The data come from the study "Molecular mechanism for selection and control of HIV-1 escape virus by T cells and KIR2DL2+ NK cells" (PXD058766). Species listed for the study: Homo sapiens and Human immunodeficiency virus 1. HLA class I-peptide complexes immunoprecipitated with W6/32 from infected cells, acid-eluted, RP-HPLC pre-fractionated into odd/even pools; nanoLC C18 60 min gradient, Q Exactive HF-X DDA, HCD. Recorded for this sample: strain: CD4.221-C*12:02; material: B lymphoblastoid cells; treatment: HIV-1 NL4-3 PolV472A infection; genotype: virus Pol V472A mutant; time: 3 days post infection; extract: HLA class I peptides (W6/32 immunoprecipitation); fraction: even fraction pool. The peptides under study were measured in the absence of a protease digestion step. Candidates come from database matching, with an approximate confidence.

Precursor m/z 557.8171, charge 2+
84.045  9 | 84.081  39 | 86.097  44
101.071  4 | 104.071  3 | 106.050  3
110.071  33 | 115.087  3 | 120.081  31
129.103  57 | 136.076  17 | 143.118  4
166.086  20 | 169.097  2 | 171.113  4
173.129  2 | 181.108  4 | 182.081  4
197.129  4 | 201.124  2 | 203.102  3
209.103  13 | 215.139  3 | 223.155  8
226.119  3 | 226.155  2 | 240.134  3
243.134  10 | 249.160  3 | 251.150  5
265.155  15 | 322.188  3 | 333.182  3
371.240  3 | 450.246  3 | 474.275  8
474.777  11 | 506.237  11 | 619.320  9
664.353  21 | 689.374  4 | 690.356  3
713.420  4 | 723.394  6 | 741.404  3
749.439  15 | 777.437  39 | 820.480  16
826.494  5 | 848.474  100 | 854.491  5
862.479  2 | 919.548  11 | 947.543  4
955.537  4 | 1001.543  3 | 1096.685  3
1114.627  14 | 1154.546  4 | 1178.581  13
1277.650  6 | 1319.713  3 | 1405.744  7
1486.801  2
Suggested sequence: HAIQKYLEI
Probability: 0.98
Modified residues: none | Calculated mass: 1113.6182 Da | Mass error: +1.3 ppm | Matched intensity: 30% | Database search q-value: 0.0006 | Organism: Homo sapiens | Measured neutral mass: 1113.620 Da
Fragment annotation:
imm L/I	86.097
imm K-NH3	84.081
imm H	110.071
imm Y	136.076
precursor	1114.627
b2	209.103
y2-H2O	243.134
imm E-H2O	84.045
b6-H2O	723.394
b7	854.491
a7	826.494
imm Q	101.071
a2	181.108
b4	450.246
b6	741.404
b3	322.188